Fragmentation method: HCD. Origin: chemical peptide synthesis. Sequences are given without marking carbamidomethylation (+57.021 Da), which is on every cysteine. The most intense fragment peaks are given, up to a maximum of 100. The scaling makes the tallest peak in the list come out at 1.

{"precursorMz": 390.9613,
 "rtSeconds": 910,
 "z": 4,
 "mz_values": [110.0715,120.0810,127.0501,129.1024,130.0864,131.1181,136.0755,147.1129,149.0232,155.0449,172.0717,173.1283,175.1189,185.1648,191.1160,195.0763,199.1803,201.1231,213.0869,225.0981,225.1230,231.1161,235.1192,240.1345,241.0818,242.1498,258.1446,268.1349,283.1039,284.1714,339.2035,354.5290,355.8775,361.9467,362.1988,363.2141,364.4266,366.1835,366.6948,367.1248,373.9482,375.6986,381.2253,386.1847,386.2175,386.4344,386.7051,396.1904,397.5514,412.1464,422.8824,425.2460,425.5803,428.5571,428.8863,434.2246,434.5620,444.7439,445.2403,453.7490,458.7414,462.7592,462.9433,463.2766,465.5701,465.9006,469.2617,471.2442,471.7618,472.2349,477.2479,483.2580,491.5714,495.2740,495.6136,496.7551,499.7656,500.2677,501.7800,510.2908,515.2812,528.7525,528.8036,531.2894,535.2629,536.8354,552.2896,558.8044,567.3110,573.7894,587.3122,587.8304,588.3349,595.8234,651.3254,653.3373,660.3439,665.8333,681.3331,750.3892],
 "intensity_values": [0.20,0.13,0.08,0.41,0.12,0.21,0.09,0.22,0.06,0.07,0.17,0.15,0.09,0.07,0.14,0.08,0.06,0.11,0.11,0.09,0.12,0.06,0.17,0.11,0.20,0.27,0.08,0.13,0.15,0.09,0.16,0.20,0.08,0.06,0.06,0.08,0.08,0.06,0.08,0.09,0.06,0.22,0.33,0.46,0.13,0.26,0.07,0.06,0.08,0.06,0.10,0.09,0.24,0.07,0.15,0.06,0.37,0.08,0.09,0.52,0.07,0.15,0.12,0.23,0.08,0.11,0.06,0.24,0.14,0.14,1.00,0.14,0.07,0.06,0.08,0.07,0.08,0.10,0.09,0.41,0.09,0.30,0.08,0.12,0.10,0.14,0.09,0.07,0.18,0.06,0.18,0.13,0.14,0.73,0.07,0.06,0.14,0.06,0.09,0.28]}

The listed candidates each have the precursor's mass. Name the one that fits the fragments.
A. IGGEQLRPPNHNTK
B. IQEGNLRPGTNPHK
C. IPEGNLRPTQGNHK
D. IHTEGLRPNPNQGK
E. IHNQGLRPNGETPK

Answer: B (IQEGNLRPGTNPHK).

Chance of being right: 0.99
Fragment assignments: 147.1129 is y1, 284.1714 is y2, 381.2253 is y3, 191.1160 is y3++, 653.3373 is y6, 750.3892 is y7, 375.6986 is y7++, 453.7490 is y8++, 510.2908 is y9++, 567.3110 is y10++, 595.8234 is y11++, 397.5514 is y11+++, 660.3439 is y12++, 242.1498 is b2, 483.2580 is b9++, 129.1024 is y1-H2O, 130.0864 is y1-NH3, 363.2141 is y3-H2O, 366.6948 is y7-H2O++, 444.7439 is y8-H2O++, 445.2403 is y8-NH3++, 501.7800 is y9-NH3++, 558.8044 is y10-NH3++, 587.3122 is y11-NH3++, 225.1230 is b2-NH3, 386.7051 is p-NH3++++, 110.0715 is immonium H